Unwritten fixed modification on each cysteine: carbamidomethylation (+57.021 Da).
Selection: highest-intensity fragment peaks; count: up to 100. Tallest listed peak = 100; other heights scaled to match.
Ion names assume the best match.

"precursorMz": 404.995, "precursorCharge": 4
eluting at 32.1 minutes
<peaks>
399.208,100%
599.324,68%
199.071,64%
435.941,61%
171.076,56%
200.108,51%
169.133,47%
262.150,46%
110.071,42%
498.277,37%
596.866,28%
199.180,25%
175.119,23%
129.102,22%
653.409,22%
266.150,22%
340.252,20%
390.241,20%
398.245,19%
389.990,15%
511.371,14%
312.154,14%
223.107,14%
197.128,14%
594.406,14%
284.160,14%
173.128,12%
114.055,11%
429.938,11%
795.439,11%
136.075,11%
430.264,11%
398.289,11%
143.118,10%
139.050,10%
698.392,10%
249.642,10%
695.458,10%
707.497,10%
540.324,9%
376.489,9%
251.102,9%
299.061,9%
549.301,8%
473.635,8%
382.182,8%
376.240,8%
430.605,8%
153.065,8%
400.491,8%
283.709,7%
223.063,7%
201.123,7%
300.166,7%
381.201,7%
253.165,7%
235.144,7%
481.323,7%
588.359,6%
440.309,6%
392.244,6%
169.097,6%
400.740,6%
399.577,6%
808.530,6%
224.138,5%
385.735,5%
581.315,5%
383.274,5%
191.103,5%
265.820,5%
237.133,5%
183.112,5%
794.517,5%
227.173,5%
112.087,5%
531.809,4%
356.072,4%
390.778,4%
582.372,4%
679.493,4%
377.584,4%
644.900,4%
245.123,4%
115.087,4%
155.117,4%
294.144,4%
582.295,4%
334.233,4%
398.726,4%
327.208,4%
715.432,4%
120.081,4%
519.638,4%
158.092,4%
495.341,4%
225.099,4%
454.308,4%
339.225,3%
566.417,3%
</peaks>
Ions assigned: H immonium at 110.071, R-NH3 immonium at 112.087, a1 at 114.055, y1-NH3 at 158.092, PV-CO internal at 169.133, a2 at 171.076, VT-CO internal at 173.128, y1 at 175.119, VT-H2O internal at 183.112, y3-H2O²⁺ at 191.103, PV internal at 197.128, b2 at 199.071, LI-CO internal at 199.180, y3²⁺ at 200.108, VT internal at 201.123, HS internal at 225.099, LI internal at 227.173, VH internal at 237.133, y2-NH3 at 245.123, y4²⁺ at 249.642, y2 at 262.150, y7³⁺ at 265.820, a3 at 284.160, b3-H2O at 294.144, y5²⁺ at 300.166, b3 at 312.154, y11⁴⁺ at 327.208, y3-H2O at 381.201, y3-NH3 at 382.182, IIR internal at 383.274, y10³⁺ at 398.245, IRK internal at 398.289, y3 at 399.208, p-H2O⁴⁺ at 400.491, p-NH3⁴⁺ at 400.740, y11³⁺ at 435.941, y12³⁺ at 473.635, RKPV internal at 481.323, IRKP internal at 495.341, y4 at 498.277, IIRK internal at 511.371, y9-NH3²⁺ at 531.809, y9²⁺ at 540.324, y5-H2O at 581.315, y5-NH3 at 582.295, y10-NH3²⁺ at 588.359, y10²⁺ at 596.866, y5 at 599.324, y11-NH3²⁺ at 644.900, y11²⁺ at 653.409, y6 at 698.392, y7 at 795.439
Likeliest peptide: [Delta:H(2)C(2)]-DGLIIRKPVTVHSR (prob. 0.85)
Protein match: Large ribosomal subunit protein eL19 (RPL19, P84098)
Protein positions: 47-60

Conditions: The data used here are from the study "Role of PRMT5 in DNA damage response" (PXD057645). Sample origin: Homo sapiens. Peptides were generated by digestion with trypsin. Recorded with HCD fragmentation (instrument: Orbitrap Exploris 240).